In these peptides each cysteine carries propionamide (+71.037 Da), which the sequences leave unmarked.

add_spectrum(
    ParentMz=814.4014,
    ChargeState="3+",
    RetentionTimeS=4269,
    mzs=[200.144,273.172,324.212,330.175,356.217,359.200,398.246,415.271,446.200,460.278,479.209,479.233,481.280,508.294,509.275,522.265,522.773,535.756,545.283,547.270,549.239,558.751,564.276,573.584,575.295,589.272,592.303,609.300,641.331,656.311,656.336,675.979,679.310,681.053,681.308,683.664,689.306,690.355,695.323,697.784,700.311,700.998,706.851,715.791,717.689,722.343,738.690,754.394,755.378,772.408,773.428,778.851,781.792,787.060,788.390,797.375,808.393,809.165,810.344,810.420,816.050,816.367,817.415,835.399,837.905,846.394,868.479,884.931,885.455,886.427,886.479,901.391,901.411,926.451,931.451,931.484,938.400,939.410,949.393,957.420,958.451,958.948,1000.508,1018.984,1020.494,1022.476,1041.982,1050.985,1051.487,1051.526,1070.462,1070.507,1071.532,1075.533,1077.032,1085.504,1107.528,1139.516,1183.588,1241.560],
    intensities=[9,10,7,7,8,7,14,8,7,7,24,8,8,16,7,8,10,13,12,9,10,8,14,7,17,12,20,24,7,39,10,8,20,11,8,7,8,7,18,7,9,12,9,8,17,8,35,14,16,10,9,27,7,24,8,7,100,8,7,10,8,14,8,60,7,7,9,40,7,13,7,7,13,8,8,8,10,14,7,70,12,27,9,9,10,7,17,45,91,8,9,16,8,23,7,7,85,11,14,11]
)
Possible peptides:
* QVLGQM(+15.99)VIDEELLGD(-18.01)GHSYSPR 80%
Neutral mass: 2440.182 Da
Marked peaks: y3 (359.200); y4 (522.265); y5 (609.300); y9 (957.420); y9^2 (479.209); y10 (1070.507); y10^2 (535.756); y11 (1183.588); y11^2 (592.303); y14^2 (778.851); y15^2 (835.399); y16^2 (884.931); y17^2 (958.451); y18^2 (1022.476); y19^2 (1050.985); y19^3 (700.998); y20^2 (1107.528); y20^3 (738.690); b4 (398.246); b7 (772.408); b9 (1000.508); b19^2 (1041.982); b20^2 (1085.504); y9-18 (939.410); y17-64^2 (926.451); y19-64^2 (1018.984); y20-64^2 (1075.533); b5-18 (508.294); b5-17 (509.275); b6-17 (656.311); b7-18 (754.394); b7-17 (755.378); b11-17 (1241.560); p-18^3 (808.393); internal-ELL (356.217); y17^2 isotope (958.948); y19^2 isotope (1051.487)

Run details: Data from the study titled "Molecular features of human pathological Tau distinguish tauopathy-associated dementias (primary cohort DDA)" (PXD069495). The sample was sourced from Homo sapiens. Sample conditions: material: cerebral cortex; clinical group: chronic traumatic encephalopathy; extract: sarkosyl-insoluble fraction. Digestion was done with trypsin. The peptides were measured on timsTOF Pro.